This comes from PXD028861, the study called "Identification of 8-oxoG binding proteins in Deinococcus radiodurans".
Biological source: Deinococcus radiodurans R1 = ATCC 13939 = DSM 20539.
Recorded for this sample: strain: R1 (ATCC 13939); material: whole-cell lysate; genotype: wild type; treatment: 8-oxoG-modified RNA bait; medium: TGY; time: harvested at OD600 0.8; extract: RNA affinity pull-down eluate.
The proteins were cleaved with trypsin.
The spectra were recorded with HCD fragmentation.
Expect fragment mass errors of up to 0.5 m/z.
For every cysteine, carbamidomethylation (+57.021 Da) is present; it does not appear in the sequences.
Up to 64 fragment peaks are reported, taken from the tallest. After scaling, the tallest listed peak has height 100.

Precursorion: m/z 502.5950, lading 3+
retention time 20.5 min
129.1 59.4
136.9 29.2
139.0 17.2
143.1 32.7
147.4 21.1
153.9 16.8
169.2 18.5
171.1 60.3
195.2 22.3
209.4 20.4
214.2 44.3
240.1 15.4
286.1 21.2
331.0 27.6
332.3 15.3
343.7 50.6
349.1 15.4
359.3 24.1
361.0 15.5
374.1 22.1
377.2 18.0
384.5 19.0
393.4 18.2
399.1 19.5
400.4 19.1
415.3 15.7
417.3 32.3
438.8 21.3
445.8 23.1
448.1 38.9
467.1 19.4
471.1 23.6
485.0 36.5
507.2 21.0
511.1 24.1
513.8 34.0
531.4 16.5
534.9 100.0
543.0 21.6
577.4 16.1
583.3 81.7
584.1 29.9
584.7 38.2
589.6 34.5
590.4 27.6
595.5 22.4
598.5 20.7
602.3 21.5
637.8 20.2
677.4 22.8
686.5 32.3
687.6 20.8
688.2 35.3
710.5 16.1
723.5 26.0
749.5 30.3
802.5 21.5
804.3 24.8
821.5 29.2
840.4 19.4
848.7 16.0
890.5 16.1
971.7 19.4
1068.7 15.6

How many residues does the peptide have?
15 amino acid residues.

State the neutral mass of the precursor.
Evaluating 3 × (m/z − 1.00728) gives 1504.763 Da.

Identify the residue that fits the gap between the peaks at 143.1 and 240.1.
The spacing of 97.0 matches proline (P), whose residue mass is 97.1.

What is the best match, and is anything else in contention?
AAPTPPPSTPGDNRK - 99%

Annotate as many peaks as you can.
y1-H2O 129.1
b2 143.1
y3++ 209.4
b3 240.1
y6++ 343.7
y3 417.3
y10++ 534.9
y11++ 583.3
y5 589.6
b13++ 602.3
y6 686.5
b9-H2O 802.5
y9 971.7
y10 1068.7